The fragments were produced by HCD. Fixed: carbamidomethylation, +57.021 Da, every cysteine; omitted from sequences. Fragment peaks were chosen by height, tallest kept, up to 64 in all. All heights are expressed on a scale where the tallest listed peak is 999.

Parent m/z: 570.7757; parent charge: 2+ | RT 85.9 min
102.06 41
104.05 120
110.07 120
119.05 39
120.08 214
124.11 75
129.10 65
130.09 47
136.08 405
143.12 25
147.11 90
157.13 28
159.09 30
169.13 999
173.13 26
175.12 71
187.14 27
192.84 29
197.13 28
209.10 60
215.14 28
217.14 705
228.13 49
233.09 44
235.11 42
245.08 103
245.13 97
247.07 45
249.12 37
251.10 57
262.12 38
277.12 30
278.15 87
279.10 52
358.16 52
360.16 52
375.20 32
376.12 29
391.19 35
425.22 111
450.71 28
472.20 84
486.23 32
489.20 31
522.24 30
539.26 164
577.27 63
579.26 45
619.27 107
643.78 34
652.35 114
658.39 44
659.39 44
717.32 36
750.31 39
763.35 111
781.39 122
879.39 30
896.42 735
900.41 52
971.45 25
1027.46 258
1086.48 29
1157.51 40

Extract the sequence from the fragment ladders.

Precursor m/z = 570.7757, charge = 2+, neutral mass = 1139.537 Da.

y ladder from the C-terminus, baseline water + proton = 19.018:
y1 147.11: +128.09 = K
y2 278.15: +131.04 = M
y3 425.22: +147.07 = F
y4 539.26: +114.04 = N
y5 652.35: +113.09 = L/I
y6 781.39: +129.04 = E
y7 896.42: +115.03 = D
y8 1027.46: +131.04 = M
Interval from the last y ion to the full peptide (MH+): 113.08 = L/I

b series from the N-terminal end, starting value H+ (1.007):
b2 245.13: +244.12 = a gap consistent with F + P, or L/I + M
b3 360.16: +115.03 = D
b4 489.20: +129.04 = E

Matched to LMDEINFMK, 1139.536 Da calc. These steps cannot tell L from I.

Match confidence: very strong, 99%
Marked peaks: 102.06 is immonium E; 104.05 is immonium M; 120.08 is immonium F; 129.10 is y1-H2O; 130.09 is y1-NH3; 147.11 is y1; 217.14 is a2; 228.13 is IN internal; 245.08 is DE internal; 245.13 is b2; 247.07 is MD internal; 262.12 is NF internal; 278.15 is y2; 358.16 is DEI internal; 360.16 is b3; 375.20 is INF internal; 376.12 is MDE internal; 425.22 is y3; 472.20 is DEIN internal; 489.20 is b4; 522.24 is y4-NH3; 539.26 is y4; 652.35 is y5; 781.39 is y6; 879.39 is y7-NH3; 896.42 is y7; 1027.46 is y8
Probably co-isolated: YDFEADAHWWSER (3+, m/z 571.24): 175.12 is y1; 279.10 is b2; 391.19 is y3; 577.27 is y4; 763.35 is y5; 900.41 is y6; 971.45 is y7; 1086.48 is y8; 1157.51 is y9